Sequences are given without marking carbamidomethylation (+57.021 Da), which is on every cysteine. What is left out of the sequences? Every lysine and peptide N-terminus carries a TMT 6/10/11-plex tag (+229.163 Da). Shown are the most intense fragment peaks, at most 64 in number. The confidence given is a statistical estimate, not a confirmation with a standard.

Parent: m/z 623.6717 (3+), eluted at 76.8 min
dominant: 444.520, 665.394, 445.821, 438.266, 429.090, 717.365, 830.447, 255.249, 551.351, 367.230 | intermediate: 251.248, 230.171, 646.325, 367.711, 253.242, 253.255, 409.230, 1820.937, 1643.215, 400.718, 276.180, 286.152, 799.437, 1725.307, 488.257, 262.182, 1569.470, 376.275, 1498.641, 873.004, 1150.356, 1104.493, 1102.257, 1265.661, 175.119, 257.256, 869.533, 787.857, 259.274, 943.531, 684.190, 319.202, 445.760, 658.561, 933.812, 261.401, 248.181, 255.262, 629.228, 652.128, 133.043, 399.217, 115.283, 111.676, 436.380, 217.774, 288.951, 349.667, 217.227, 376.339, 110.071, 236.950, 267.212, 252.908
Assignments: {"110.071": "imm H", "133.043": "imm C(cam)", "175.119": "y1", "230.171": "tag ion", "276.180": "b3^2+", "286.152": "y2-17", "367.230": "b1", "438.266": "b2", "488.257": "y4", "551.351": "b3", "646.325": "y6", "665.394": "b4", "717.365": "y7", "830.447": "y8", "943.531": "y9"}
Proposed peptide: HALNCTILASAGQQR, confident
Modified residues: only the fixed ones; Elemental formula: C75[13C]4H134N25[15N]O24S; Intensity explained: 36%; From protein: COP9 signalosome complex subunit 4 (A0A3Q2DDF2); Position in protein: 228-242; Organism: Cyprinodon variegatus; Precursor neutral mass: 1867.993 Da; Stretches of unproven order: C5-T6, S10-A11, G12-Q14

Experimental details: Source species: Cyprinodon variegatus. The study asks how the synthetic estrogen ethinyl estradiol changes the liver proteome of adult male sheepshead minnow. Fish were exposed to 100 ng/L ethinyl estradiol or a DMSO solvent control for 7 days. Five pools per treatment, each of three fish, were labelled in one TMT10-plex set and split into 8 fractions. The sample: run type: fraction series; material: liver; sex: male; TMT mix: 5 ethinyl estradiol 100 ng/L pools and 5 solvent control (DMSO) pools; time: 7 days exposure. Proteolysis was carried out with trypsin. MS instrument: LTQ Orbitrap Elite.